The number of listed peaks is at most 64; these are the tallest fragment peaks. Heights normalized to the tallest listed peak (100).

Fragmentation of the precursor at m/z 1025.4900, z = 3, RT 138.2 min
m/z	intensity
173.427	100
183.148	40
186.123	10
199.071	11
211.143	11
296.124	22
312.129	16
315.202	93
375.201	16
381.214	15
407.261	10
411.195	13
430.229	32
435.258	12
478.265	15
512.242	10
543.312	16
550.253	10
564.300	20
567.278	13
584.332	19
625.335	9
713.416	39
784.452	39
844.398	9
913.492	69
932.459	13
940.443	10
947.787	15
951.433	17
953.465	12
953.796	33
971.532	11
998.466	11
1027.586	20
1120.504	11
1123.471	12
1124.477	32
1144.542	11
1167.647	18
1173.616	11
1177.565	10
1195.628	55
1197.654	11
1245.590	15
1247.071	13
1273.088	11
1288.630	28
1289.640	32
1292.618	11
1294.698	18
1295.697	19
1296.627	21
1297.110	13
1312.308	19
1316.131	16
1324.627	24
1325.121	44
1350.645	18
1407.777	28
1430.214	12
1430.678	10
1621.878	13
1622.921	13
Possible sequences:
- ESPIGTGFDAYKEEYVDM(+15.99)IEAGILDPAK (probable)
Chemical formula: C137H208N30O48S
Monoisotopic mass: 3073.4478 Da
Intensity explained: 43%
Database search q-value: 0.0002
Taxon: [Clostridium] asparagiforme
Order not shown by the fragments: E1-S2, P3-I4, G5-T6, G7-V16, M18-I19, G22-I23, P26-K28
Peaks accounted for:
173.427	100	unassigned
183.148	40	unassigned
186.123	10	unassigned
199.071	11	b2-H2O
211.143	11	unassigned
296.124	22	b3-H2O
312.129	16	unassigned
315.202	93	y3
375.201	16	unassigned
381.214	15	unassigned
407.261	10	unassigned
411.195	13	unassigned
430.229	32	y4
435.258	12	unassigned
478.265	15	unassigned
512.242	10	unassigned
543.312	16	y5
550.253	10	internal-YKEE
564.300	20	unassigned
567.278	13	b6-H2O
584.332	19	unassigned
625.335	9	unassigned
713.416	39	y7
784.452	39	y8
844.398	9	unassigned
913.492	69	y9
932.459	13	unassigned
940.443	10	unassigned
947.787	15	unassigned
951.433	17	b17^2
953.465	12	y26^3
953.796	33	y26^3 M+1
971.532	11	unassigned
998.466	11	unassigned
1027.586	20	unassigned
1120.504	11	b11-H2O
1123.471	12	unassigned
1124.477	32	unassigned
1144.542	11	unassigned
1167.647	18	unassigned
1173.616	11	y11
1177.565	10	unassigned
1195.628	55	unassigned
1197.654	11	unassigned
1245.590	15	y22^2
1247.071	13	unassigned
1273.088	11	unassigned
1288.630	28	y12
1289.640	32	y12 M+1
1292.618	11	y24-CH4SO^2
1294.698	18	unassigned
1295.697	19	unassigned
1296.627	21	unassigned
1297.110	13	unassigned
1312.308	19	unassigned
1316.131	16	unassigned
1324.627	24	y24^2
1325.121	44	y24^2 M+1
1350.645	18	unassigned
1407.777	28	unassigned
1430.214	12	unassigned
1430.678	10	unassigned
1621.878	13	unassigned
1622.921	13	unassigned

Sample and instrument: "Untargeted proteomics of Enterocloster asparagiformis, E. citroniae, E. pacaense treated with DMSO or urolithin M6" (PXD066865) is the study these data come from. Conditions of this sample: material: cell lysate; treatment: vehicle (DMSO); time: 4 h. Proteolysis was carried out with trypsin. Instrument for these spectra: Orbitrap Fusion.